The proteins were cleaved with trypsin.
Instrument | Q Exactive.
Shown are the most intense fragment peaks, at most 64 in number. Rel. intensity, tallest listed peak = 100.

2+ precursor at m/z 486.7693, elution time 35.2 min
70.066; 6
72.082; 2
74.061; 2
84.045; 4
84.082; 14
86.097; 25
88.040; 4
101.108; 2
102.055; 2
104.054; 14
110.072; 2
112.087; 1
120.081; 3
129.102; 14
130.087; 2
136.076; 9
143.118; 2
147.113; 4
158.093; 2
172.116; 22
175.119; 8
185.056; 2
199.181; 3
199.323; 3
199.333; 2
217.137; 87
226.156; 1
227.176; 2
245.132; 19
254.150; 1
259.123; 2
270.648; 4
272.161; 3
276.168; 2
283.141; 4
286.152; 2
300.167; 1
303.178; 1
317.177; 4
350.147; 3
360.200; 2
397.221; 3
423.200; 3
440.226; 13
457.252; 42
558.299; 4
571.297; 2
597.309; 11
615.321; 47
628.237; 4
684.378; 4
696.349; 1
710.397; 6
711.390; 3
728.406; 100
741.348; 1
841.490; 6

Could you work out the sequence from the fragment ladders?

The precursor m/z of 486.7693 at charge 2+ translates to a neutral mass of 971.524 Da.

Stepping through the y ions from the C-terminus, beginning from water plus a proton (19.018):
y1 175.119: +156.101 = R
y 303.178: +128.059 = perhaps Q, or A + G (order unknown)
y 360.200: +57.022 = G
y 457.252: +97.052 = P
y 558.299: +101.047 = T
y 615.321: +57.022 = G
y 728.406: +113.085 = L/I
y 841.490: +113.084 = L/I
Whole peptide (MH+) minus the last y ion: 131.04 = M

Result: MLLGTPG<128.059>R, incomplete where a mass is shown. L is written for L/I.

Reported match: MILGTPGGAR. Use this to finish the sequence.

- GA: calculated 128.059, observed 128.059
The whole peptide comes to 971.522 Da, against 971.524 measured.

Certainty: firm, 99%
Fragment matches:
ion	m/z
y1 +R	175.119
y3 +GA	303.178
y4 +G	360.200
y5 +P	457.252
y6 +T	558.299
y7 +G	615.321
y8 +L	728.406
y9 +I	841.490
b2 +MI	245.132
y1-NH3	158.093
y3-NH3	286.152
y5-NH3	440.226
y6-H2O++	270.648
y7-H2O	597.309
y8-H2O	710.397
a2	217.137
IL-CO internal	199.181
IL internal	227.176
LGT-H2O internal	254.150
LGT internal	272.161
PGGA internal	283.141
immonium P	70.066
immonium T	74.061
immonium L/I	86.097
immonium M	104.054
immonium R-NH3	112.087